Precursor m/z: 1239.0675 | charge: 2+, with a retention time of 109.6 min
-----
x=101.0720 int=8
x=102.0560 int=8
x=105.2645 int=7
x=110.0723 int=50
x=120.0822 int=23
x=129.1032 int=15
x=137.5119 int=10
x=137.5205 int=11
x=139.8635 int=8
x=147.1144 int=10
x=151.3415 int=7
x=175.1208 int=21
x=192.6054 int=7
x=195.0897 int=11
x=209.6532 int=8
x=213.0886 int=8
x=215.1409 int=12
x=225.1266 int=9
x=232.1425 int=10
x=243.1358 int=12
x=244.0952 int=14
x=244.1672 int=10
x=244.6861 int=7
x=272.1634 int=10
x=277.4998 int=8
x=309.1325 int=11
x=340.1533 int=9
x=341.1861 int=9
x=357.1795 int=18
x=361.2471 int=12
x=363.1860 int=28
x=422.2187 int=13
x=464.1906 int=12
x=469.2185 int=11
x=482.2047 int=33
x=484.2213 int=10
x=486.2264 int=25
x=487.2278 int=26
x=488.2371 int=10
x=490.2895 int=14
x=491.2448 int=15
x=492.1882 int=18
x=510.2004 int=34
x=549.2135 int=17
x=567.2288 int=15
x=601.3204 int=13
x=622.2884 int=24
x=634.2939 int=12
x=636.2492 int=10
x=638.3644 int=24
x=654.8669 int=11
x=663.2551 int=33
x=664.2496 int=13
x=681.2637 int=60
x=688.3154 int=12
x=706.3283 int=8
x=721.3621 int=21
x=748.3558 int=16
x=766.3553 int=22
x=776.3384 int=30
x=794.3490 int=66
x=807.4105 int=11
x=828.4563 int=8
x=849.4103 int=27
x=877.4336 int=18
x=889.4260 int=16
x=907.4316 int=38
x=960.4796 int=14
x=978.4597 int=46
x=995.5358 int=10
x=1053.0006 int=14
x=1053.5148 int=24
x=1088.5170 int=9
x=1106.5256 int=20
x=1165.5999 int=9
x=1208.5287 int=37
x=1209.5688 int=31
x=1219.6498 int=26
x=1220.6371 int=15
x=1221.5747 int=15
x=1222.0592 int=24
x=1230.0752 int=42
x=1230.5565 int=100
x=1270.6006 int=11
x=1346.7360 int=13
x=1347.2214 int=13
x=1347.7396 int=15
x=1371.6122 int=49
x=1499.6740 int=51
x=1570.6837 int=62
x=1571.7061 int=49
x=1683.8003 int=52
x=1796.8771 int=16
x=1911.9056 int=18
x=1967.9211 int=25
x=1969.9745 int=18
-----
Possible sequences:
  EGGEHGNILAQYTEEQVMQMGR (0.99)
Chemical formula: C102H161N31O37S2
Monoisotopic mass: 2476.1111 Da
Intensity explained: 62%
Cleavages seen: 18 of 21
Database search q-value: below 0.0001
Explained peaks: y1 +R = 175.1208, y2 +G = 232.1425, y3 +M = 363.1860, y4 +Q = 491.2448, y5 +M = 622.2884, y6 +V = 721.3621, y7 +Q = 849.4103, y10 +TEE = 1208.5287, y11 +Y = 1371.6122, y13 +AQ = 1570.6837, y14 +L = 1683.8003, y15 +I = 1796.8771, y17 +GN = 1967.9211, y18(2+) +H = 1053.0006, b3 +EGG = 244.0952, b5 +EH = 510.2004, b6 +G = 567.2288, b7 +N = 681.2637, b8 +I = 794.3490, b9 +L = 907.4316, b10 +A = 978.4597, b11 +Q = 1106.5256, b14 +YTE = 1499.6740, b5-H2O = 492.1882, b6-H2O = 549.2135, b7-H2O = 663.2551, b7-NH3 = 664.2496, b8-H2O = 776.3384, b9-H2O = 889.4260, b11-H2O = 1088.5170, a1 = 102.0560, a5 = 482.2047, a8 = 766.3553, prec-H2O(2+) = 1230.0752, prec-NH3(2+) = 1230.5565, int. HG = 195.0897, int. HGN = 309.1325, int. EQV = 357.1795, int. HGNI = 422.2187, int. EEQV = 486.2264, immonium Q = 101.0720, immonium H = 110.0723

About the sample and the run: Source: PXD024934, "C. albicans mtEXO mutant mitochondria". The sample under study is from Candida albicans. Sample conditions: material: isolated mitochondria; extract: FASP trypsin digest. The proteins had been digested by trypsin. Spectra were recorded on LTQ Orbitrap Elite using HCD fragmentation.